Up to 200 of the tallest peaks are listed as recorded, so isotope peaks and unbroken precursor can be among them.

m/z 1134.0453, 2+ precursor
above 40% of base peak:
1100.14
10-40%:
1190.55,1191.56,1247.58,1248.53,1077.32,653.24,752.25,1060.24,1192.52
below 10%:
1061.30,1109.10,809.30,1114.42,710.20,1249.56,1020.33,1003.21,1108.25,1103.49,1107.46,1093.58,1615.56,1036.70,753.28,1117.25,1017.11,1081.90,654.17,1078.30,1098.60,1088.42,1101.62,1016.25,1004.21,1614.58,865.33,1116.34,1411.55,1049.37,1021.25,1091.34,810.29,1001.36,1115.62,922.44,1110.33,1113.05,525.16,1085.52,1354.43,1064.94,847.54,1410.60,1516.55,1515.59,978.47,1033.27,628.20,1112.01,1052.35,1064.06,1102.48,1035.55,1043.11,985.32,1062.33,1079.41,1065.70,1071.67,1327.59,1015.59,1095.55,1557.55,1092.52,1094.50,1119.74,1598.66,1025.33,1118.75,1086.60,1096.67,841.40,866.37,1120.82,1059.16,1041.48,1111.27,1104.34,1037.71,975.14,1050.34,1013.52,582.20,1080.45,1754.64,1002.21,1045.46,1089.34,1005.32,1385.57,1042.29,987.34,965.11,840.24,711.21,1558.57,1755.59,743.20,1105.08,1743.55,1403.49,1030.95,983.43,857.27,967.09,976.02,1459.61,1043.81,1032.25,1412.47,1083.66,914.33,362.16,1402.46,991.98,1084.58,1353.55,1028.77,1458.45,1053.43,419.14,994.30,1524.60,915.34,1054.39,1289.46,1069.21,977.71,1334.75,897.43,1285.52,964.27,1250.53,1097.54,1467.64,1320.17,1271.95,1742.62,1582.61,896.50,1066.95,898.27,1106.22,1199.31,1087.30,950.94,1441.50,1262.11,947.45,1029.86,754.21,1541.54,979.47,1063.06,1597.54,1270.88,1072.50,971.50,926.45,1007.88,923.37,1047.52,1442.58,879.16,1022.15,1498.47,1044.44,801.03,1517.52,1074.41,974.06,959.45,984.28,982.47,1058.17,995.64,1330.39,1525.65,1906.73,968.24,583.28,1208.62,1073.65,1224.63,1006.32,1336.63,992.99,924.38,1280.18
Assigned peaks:
362.16 y4+
525.16 y5+ +Y
653.24 y7+ +GA
752.25 y8+ +V
865.33 y9+ +I
978.47 y10+ +L
1093.58 y11+ +D
1190.55 y12+ +P
1353.55 y13+ +Y
1410.60 y14+ +G
1524.60 y15+ +N
628.20 b6+
743.20 b7+ +D
857.27 b8+ +N
914.33 b9+ +G
1077.32 b10+ +Y
1289.46 b12+ +PD
1402.46 b13+ +L
1515.59 b14+ +I
1614.58 b15+ +V
840.24 b8-NH3+
897.43 b9-NH3+
1060.24 b10-NH3+
1385.57 b13-NH3+
1049.37 a10+
654.17 y7+ isotope
753.28 y8+ isotope
866.37 y9+ isotope
979.47 y10+ isotope
1061.30 b10-NH3+ isotope
1078.30 b10+ isotope
1094.50 y11+ isotope
1191.56 y12+ isotope
1403.49 b13+ isotope
1516.55 b14+ isotope
1525.65 y15+ isotope
Leading candidate: [Carbamidomethyl]-GAVDIDDNGYPDLIVGAYGASK
Conf.: 65%
Other candidates: [Carbamidomethyl]-GAVDIDDNYGPDLIVGAYGASK 5%; other 30%
The peaks leave doubt about the order of one residue pair.
Precursor neutral mass: 2266.076 Da

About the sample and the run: Proteins were digested with trypsin. Fragmentation was done with CID. Fragments were measured at unit resolution, so match them within 0.5 m/z.